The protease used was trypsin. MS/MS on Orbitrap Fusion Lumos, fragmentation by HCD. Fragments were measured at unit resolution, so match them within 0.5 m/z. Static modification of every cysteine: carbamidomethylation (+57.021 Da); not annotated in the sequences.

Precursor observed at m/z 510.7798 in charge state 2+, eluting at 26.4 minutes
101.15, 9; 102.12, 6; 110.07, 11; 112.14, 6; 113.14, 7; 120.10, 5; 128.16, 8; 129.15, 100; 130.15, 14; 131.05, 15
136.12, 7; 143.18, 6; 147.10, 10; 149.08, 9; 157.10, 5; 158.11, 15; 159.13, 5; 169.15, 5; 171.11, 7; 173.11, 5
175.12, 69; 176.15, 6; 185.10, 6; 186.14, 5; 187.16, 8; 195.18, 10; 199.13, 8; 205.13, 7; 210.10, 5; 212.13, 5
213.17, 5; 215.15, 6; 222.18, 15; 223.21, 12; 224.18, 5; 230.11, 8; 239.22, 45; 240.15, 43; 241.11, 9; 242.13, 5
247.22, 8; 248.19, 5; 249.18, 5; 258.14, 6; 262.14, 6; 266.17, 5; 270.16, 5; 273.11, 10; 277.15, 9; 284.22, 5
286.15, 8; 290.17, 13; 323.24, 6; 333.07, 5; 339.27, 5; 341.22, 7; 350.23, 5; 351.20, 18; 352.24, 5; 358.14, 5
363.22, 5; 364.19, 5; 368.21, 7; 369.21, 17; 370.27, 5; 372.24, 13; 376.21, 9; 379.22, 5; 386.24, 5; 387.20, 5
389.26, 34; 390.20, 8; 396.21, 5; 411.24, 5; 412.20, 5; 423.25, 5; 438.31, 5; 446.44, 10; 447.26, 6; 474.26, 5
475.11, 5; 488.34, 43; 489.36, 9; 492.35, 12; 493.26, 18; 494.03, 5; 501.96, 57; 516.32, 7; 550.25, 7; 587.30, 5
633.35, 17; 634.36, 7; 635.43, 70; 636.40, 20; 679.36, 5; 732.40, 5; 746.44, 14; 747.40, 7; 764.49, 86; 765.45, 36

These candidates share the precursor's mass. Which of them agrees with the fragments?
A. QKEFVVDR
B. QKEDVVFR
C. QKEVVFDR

Option A: QKEFVVDR. Matched b and y fragment ions: 9 for A, 7 for B and 7 for C.

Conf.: 0.99
Peak labels: 175.12 (y1 +R); 290.17 (y2 +D); 389.26 (y3 +V); 488.34 (y4 +V); 635.43 (y5 +F); 764.49 (y6 +E); 386.24 (b3 +QKE); 157.10 (y1-18); 158.11 (y1-17); 273.11 (y2-17); 372.24 (y3-17); 746.44 (y6-18); 239.22 (b2-18); 368.21 (b3-18); 369.21 (b3-17); 516.32 (b4-17); 101.15 (a1); 501.96 (precursor-18^2); 120.10 (imm F); 370.27 (b3-17 13C); 390.20 (y3 13C); 489.36 (y4 13C); 636.40 (y5 13C); 765.45 (y6 13C)